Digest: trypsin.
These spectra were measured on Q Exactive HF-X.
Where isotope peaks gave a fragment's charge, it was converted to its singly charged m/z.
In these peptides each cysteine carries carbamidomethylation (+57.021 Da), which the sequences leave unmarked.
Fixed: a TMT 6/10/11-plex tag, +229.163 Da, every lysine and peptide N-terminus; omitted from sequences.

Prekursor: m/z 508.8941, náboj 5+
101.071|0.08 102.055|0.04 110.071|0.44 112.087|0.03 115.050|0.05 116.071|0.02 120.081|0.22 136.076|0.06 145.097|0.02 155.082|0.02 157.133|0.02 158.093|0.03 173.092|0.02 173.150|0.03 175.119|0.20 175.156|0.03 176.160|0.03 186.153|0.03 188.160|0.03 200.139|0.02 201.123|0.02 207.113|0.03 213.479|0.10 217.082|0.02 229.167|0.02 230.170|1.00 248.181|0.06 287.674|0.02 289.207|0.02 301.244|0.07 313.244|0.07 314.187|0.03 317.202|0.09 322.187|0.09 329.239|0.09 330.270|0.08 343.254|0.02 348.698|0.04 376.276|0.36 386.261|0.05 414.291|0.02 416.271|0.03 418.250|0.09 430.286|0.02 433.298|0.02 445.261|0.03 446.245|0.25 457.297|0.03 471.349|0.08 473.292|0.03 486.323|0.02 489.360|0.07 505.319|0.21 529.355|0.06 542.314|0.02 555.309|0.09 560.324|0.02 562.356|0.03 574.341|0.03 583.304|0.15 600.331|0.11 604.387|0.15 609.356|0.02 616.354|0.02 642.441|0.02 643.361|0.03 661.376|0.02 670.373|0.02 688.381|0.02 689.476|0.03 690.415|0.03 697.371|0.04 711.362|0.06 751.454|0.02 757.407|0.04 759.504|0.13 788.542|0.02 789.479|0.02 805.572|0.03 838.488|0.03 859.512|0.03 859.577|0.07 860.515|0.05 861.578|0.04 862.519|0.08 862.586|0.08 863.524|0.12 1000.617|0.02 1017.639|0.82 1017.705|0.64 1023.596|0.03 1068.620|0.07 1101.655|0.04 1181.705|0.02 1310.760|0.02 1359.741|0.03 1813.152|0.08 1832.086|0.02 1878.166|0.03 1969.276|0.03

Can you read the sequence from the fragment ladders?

A precursor at m/z 508.8941 with charge 5+ means a neutral mass of 2539.434 Da.

Start at 19.018 (water plus a proton) and follow the y series from the C-terminus:
y1 175.119: +156.101 = R
y(n) 759.504: +584.385 = a gap of unknown composition
y(n) 1101.655: +342.151 = a gap of unknown composition
y(n) 1359.741: +258.086 = perhaps E + E
From the final y ion to the whole peptide (MH+): 1180.70 = a gap of unknown composition

b fragments, read from the N-terminus, starting with one proton (1.007):
b1 317.202: +316.195 = S with the terminal +229.16
b2 446.245: +129.043 = E
b3 583.304: +137.059 = H
b4 711.362: +128.058 = Q
b5 1068.620: +357.258 = K(+229.16)
b6 1181.705: +113.085 = L/I

These steps get as far as SEHQKL<258.086><342.151><584.385>R, leaving the gaps open. Mass does not tell L from I, so L stands for either.

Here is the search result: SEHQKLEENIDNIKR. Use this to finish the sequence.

Gap 258.086 -> EE (258.085)
Gap 342.151 -> NID (342.154)
Gap 584.385 -> NIK[TMT6plex] (584.385)
Its calculated mass is 2539.433 Da, and the precursor gives 2539.434.

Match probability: 99%
Ions assigned: y1 175.119, y4 759.504, y7 1101.655, y9 1359.741, b1 317.202, b2 446.245, b3 583.304, b4 711.362, b5 1068.620, b6 1181.705, y1-NH3 158.093, a1 289.207, a2 418.250, a3 555.309, immonium Q 101.071, immonium E 102.055, immonium H 110.071, immonium R-NH3 112.087, tag ion 230.170